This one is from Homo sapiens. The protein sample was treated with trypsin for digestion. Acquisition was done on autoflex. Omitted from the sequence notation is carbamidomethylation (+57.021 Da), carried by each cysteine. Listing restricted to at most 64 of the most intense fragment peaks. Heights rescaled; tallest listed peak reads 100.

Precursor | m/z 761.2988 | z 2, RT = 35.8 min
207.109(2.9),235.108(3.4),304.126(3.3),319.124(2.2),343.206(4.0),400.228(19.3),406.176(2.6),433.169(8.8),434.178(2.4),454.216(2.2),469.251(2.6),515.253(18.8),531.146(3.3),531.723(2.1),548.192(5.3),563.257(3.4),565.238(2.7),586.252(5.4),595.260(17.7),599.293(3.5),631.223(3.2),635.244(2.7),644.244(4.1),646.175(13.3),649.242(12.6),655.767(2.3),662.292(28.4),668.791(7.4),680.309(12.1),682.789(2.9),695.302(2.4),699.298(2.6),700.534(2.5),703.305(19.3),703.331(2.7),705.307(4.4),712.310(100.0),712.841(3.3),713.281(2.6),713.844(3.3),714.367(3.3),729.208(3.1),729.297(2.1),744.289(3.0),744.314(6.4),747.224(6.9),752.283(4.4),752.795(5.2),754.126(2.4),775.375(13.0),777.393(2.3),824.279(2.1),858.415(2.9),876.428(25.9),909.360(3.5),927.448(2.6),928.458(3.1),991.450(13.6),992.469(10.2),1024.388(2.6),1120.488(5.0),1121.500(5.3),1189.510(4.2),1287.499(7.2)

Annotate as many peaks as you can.
343.21  y3
400.23  y4
515.25  y5
662.29  y6
775.38  y7
876.43  y8
991.45  y9
1120.49  y10
1287.50  y11
644.24  y11++
235.11  b2
531.15  b4
646.18  b5
747.22  b6
858.42  y8-H2O
927.45  y9-CH4SO
1189.51  y11-H3PO4
595.26  y11-H3PO4++
635.24  y11-H2O++
668.79  y12-H3PO4++
304.13  b3-H3PO4
433.17  b4-H3PO4
548.19  b5-H3PO4
649.24  b6-H3PO4
729.21  b6-H2O
909.36  b8-H3PO4
1024.39  b9-H3PO4
207.11  a2
712.31  precursor-H3PO4++
729.30  precursor-CH4SO++
752.28  precursor-H2O++
752.80  precursor-NH3++
928.46  y9-CH4SO 13C
1121.50  y10 13C

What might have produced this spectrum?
{"SFS[Phospho]EDTLM[Oxidation]DGPAR": 0.99}